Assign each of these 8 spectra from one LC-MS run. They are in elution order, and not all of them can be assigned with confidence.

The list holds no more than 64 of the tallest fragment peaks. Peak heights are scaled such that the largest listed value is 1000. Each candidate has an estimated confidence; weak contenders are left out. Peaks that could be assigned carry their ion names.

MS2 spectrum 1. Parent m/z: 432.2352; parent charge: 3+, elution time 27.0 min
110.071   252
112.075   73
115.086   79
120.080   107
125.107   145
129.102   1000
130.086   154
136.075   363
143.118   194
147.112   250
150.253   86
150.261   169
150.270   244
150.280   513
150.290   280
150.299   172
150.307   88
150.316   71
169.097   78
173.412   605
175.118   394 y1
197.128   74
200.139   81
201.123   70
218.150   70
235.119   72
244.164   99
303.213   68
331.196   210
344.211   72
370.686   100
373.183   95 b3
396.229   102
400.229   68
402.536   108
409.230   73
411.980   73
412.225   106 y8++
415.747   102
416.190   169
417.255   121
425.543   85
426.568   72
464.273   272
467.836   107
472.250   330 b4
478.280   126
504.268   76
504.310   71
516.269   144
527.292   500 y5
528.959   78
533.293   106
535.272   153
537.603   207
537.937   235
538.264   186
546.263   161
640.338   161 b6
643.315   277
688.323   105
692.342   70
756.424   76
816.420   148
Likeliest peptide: RTDVPAQPGPTR
Probability: 0.65

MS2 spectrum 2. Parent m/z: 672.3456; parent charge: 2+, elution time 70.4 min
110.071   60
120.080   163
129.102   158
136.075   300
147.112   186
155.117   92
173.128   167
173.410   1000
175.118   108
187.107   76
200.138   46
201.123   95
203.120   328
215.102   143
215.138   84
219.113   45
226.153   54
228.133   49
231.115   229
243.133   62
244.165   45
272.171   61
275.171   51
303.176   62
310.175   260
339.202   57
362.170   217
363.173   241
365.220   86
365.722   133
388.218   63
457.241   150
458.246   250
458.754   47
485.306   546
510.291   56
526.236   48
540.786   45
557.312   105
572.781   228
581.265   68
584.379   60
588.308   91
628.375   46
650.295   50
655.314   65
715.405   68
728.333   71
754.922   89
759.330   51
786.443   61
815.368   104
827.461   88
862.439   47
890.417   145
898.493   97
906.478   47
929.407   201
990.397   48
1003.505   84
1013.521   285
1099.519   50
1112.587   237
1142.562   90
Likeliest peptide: no peptide assigned

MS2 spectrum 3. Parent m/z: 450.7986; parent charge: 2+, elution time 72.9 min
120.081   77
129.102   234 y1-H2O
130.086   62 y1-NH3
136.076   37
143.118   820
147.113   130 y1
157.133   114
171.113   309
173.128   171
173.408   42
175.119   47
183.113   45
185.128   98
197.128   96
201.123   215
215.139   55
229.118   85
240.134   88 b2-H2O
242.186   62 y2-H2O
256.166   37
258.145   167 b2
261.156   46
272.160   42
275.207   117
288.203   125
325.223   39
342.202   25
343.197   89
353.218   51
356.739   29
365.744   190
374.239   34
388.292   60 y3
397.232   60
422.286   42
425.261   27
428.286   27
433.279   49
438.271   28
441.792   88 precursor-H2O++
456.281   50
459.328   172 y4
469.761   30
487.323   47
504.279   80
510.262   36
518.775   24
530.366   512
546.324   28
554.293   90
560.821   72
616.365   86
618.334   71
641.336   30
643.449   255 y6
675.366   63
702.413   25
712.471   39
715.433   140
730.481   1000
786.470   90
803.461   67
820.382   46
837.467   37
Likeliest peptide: KEALAKIK
Probability: 0.25
Other candidates: DVKVALKK 0.25; KAELAKIK 0.20

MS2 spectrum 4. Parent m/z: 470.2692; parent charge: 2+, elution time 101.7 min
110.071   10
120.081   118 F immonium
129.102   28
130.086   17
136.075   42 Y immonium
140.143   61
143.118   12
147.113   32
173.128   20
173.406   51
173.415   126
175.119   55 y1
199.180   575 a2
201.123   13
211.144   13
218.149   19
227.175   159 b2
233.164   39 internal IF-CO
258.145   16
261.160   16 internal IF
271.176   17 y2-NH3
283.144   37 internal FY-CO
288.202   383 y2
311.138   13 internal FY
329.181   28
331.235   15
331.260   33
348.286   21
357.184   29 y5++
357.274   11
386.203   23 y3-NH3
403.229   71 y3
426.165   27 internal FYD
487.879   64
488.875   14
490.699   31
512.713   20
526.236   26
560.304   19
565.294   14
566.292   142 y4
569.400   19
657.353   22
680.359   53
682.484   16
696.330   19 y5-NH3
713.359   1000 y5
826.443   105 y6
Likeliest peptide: LIFYDLR
Probability: 0.95
Precursor error: +1.4 ppm | Share of listed intensity explained: 78% | Residues whose order the peaks leave open: none

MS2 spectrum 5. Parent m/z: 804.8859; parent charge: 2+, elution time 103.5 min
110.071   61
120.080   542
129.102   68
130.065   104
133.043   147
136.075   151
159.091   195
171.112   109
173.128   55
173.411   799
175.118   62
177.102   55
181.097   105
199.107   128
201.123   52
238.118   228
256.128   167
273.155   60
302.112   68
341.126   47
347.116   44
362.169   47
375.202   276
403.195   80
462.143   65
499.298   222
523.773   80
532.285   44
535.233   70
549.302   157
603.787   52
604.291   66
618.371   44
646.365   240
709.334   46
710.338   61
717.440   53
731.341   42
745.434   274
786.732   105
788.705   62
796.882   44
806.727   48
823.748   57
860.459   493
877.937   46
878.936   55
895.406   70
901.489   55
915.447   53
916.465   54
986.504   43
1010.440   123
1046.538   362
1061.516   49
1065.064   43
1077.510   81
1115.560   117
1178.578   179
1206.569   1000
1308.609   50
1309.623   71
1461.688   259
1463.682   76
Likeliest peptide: no peptide assigned

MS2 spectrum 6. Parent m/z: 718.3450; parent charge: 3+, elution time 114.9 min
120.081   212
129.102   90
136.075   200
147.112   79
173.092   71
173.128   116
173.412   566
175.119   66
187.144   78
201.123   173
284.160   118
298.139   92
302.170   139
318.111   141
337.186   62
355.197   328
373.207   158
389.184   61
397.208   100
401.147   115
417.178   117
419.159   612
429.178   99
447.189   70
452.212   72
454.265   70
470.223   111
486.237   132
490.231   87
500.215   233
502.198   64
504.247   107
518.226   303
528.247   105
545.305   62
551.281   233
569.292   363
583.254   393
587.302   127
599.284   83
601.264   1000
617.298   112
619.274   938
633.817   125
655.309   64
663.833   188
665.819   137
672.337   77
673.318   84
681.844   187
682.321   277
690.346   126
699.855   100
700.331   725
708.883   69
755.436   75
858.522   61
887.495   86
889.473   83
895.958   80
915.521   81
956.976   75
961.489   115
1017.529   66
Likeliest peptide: no reliable match

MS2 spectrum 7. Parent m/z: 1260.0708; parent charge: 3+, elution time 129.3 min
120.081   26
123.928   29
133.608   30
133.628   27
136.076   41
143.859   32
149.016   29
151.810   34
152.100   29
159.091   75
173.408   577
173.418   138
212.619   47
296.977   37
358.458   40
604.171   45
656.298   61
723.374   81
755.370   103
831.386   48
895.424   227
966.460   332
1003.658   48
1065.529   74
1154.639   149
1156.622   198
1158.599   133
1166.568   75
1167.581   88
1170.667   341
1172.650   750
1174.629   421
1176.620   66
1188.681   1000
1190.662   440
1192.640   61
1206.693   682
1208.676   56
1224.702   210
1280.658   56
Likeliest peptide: unknown

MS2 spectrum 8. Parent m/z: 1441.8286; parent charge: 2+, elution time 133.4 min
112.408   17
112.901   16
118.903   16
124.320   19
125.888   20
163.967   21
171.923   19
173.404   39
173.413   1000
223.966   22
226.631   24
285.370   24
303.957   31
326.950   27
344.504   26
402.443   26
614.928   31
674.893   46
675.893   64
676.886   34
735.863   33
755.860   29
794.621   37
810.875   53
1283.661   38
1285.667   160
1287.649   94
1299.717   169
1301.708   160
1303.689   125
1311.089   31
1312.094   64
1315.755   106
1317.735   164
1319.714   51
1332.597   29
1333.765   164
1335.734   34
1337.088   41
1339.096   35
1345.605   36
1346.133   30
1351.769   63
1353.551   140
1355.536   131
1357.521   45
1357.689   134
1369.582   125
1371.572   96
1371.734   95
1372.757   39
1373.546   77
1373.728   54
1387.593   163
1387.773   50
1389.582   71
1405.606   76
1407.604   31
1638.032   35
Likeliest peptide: none found

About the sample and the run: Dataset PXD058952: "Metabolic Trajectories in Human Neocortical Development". Material from Homo sapiens was analysed. Protease used: trypsin. Spectra from Orbitrap Fusion, fragmentation method HCD.